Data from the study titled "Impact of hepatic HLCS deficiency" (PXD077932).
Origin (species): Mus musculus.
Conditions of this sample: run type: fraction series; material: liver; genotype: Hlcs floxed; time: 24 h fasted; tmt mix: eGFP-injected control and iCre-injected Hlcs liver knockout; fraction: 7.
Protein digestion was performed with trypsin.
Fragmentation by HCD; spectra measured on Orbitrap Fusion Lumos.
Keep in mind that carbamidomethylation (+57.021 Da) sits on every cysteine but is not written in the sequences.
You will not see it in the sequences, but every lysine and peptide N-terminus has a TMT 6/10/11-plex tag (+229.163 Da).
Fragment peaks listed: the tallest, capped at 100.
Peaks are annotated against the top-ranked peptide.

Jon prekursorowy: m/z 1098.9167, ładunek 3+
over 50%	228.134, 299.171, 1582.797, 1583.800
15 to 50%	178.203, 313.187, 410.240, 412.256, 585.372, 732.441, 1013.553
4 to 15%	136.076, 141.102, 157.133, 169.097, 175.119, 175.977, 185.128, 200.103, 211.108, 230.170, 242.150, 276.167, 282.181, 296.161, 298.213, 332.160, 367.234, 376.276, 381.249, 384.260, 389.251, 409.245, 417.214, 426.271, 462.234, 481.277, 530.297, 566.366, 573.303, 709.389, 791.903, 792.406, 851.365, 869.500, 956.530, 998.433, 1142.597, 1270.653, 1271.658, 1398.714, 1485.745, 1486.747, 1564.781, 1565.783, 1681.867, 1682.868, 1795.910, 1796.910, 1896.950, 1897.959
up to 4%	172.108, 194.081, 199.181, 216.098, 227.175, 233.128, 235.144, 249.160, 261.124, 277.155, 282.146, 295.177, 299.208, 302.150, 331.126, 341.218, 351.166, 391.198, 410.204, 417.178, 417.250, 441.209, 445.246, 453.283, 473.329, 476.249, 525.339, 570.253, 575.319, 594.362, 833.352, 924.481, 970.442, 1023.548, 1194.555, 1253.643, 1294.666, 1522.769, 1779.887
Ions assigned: 175.119 is y1, 276.167 is y2, 389.251 is y3, 585.372 is y5, 732.441 is y6, 869.500 is y7, 956.530 is y8, 1013.553 is y9, 1142.597 is y10, 1270.653 is y11, 1398.714 is y12, 1485.745 is y13, 1582.797 is y14, 791.903 is y14^2, 1681.867 is y15, 1795.910 is y16, 1896.950 is y17, 1564.781 is y14-H2O, 1565.783 is y14-NH3, 1294.666 is y24-NH3^2, 282.181 is PAL internal, 313.187 is ALQ internal, 331.126 is DTN internal, 332.160 is YPA internal, 410.240 is PALQ internal, 426.271 is LQAL internal, 441.209 is PSQQ internal, 445.246 is IYPA internal, 481.277 is PALQA internal, 570.253 is PSQQE internal, 594.362 is PALQAL internal, 136.076 is imm(Y), 230.170 is cleaved tag, 792.406 is y14^2 13C, 1271.658 is y11 13C, 1486.747 is y13 13C, 1583.800 is y14 13C, 1682.868 is y15 13C, 1796.910 is y16 13C
Possible peptides:
  ALIYPALQALDTNVPSQQEGSHFPVLTR (90%)
From protein: Arylacetamide deacetylase (Aadac, Q99PG0)
Protein positions: 215-242
Protein's organism: Mus musculus
Observed mass: 3293.728 Da
Residues whose order the peaks leave open: A1-D11, P24-V25